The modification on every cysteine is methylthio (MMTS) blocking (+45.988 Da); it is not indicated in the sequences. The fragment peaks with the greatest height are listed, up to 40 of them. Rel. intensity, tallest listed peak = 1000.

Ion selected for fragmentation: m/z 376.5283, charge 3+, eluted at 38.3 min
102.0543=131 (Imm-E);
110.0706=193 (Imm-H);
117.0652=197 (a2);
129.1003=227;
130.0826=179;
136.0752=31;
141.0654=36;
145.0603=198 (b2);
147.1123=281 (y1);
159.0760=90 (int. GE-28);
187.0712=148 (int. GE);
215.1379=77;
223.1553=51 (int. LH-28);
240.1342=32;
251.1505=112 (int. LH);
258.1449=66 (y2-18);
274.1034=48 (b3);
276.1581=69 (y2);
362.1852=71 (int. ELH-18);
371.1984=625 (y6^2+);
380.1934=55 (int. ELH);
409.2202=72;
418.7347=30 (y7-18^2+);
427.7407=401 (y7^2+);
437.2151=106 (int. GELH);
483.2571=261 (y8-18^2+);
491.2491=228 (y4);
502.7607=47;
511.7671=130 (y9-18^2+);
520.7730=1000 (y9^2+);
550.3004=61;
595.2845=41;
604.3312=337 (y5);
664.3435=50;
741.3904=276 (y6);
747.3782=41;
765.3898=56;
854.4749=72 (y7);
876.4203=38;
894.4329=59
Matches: {"SGELHLNTEK": "99%"}
Elemental formula: C47H78N14O18
Calculated monoisotopic mass: 1126.5619 Da
Error: +1.1 ppm
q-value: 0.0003
Neutral mass: 1126.563 Da

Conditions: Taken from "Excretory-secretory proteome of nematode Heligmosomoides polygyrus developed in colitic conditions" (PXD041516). The analysed material came from Heligmosomoides polygyrus bakeri. The sample: material: excretory-secretory products; time: L4 stage (6 days post infection). The proteins underwent trypsin digestion. What were the spectra measured on? LTQ Orbitrap Elite.